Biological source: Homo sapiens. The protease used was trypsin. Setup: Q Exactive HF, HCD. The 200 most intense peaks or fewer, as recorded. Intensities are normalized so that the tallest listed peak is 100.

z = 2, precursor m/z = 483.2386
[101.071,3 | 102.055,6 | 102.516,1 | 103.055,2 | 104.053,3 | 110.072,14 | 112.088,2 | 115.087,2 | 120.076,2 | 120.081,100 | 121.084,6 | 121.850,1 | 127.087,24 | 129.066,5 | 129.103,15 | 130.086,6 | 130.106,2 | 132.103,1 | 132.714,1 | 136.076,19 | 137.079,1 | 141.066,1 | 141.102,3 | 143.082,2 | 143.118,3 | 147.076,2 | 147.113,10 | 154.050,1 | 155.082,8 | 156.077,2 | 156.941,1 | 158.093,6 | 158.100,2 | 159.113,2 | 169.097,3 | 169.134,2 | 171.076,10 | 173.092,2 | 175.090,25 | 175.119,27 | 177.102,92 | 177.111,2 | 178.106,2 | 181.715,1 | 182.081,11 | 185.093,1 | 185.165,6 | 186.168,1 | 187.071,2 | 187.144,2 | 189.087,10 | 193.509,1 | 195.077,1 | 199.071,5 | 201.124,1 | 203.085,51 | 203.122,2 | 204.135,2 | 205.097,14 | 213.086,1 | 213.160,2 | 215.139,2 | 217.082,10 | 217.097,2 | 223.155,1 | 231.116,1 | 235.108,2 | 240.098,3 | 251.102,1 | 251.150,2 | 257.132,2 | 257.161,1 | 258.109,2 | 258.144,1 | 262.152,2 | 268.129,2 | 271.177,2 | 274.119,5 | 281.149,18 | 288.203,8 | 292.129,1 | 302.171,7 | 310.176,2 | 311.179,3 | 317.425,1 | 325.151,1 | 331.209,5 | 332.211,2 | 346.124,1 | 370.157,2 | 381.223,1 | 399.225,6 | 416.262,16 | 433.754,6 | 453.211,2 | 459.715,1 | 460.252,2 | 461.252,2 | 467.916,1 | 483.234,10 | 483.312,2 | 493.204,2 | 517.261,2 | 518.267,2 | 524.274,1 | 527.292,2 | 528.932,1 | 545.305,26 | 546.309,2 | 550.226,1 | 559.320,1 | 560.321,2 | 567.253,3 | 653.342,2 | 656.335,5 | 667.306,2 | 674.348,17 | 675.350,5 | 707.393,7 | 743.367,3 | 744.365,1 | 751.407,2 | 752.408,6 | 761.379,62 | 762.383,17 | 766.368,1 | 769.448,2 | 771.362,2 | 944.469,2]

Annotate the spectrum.
| m/z | ion |
|---|---|
| 175.12 | y(1) +R |
| 288.20 | y(2) +L |
| 416.26 | y(3) +Q |
| 545.31 | y(4) +E |
| 674.35 | y(5) +E |
| 761.38 | y(6) +S |
| 205.10 | b(2) +GF |
| 292.13 | b(3) +S |
| 158.09 | y(1)-NH3 |
| 271.18 | y(2)-NH3 |
| 527.29 | y(4)-H2O |
| 656.34 | y(5)-H2O |
| 743.37 | y(6)-H2O |
| 274.12 | b(3)-H2O |
| 177.10 | a(2) |
| 189.09 | internal-SE-CO |
| 199.07 | internal-SE-H2O |
| 217.08 | internal-SE |
| 217.10 | internal-FS-H2O |
| 235.11 | internal-FS |
| 240.10 | internal-EQ-H2O |
| 258.11 | internal-EQ |
| 346.12 | internal-SEE |
| 101.07 | Q immonium |
| 102.06 | E immonium |
| 112.09 | R-NH3 immonium |
| 120.08 | F immonium |
| 121.08 | F immonium isotope |
| 178.11 | a(2) isotope |
| 546.31 | y(4) isotope |
| 675.35 | y(5) isotope |
| 744.37 | y(6)-H2O isotope |
| 762.38 | y(6) isotope |

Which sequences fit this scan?
1. GFSEEQLR (99%)

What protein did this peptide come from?
Transgelin-3 (TAGLN3, Q9UI15), residues 161 to 168.

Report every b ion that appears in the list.
b2 and b3.

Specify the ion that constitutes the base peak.
The signal at m/z 120.081 corresponds to F immonium, namely the immonium ion of phenylalanine.